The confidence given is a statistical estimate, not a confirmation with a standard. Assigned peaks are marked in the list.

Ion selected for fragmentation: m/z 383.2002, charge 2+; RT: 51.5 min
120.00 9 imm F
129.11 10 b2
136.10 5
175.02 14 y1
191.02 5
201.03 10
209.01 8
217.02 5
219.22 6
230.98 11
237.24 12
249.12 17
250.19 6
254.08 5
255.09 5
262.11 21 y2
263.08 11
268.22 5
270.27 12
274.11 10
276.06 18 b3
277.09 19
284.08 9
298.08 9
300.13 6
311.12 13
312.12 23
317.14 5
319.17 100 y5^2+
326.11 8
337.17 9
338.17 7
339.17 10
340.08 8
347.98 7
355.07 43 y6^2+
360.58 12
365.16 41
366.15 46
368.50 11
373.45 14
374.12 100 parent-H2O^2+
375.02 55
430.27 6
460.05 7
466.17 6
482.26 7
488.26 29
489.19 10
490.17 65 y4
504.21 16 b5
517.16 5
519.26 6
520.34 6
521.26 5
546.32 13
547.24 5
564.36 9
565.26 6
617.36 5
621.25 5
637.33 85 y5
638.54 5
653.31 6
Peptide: GAFDISR (0.98)
Mods: none
Mass error: +5.4 ppm
Explained intensity: 45%
Cleavages seen: 5 of 6
Protein match: TonB-dependent receptor (MXAN_0518, Q1DEY6)
Protein positions: 605-611
Order taken from the database: D4-I5

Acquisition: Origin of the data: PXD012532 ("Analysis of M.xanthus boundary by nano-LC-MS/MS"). The analysed material came from Myxococcus xanthus DK 1622. Sample conditions: strain: DK1622; material: colony cells from interaction zone; medium: CTT agar (1.5%); pairing: wild type with wild type (non-boundary); genotype: wild type. Digestion of the proteins employed trypsin. Instrument: LTQ Orbitrap Velos (fragmentation by CID). The fragment scans are low resolution (about ±0.5 m/z).